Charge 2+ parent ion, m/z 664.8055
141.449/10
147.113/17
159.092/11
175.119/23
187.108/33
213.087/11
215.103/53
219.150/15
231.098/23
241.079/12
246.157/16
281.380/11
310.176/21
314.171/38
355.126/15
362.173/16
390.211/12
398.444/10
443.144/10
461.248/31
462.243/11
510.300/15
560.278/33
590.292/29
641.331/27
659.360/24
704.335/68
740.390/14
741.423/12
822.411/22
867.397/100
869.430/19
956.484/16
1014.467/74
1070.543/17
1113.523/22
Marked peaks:
y1	147.11
a2	231.10
b2-H2O	241.08
y2	310.18
b3-H2O	355.13
b4-NH3	443.14
y4	510.30
y5	641.33
y6	740.39
y7	869.43
y8	956.48
Peptide matches: {"EENSEVMSLYK": "confident"}
Theoretical neutral mass: 1327.5966 Da
Observed mass: 1327.596 Da
Probably co-isolated: VDVFYNEATGGR, charge 2, m/z 664.32; its peaks: y1 175.12, b2 215.10, b3 314.17, y4 390.21, y5 461.25, y6 590.29, y7 704.34, y8 867.40, y9 1014.47

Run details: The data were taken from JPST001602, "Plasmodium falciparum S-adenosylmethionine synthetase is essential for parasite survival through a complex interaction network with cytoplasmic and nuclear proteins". Experimental condition: organism: Plasmodium falciparum; strain: NF54; extract: streptavidin pull-down of biotinylated proteins; method: nanoLC-MS/MS Orbitrap Exploris 480 DDA positive mode. The digest was prepared with trypsin. Ions fragmented via HCD.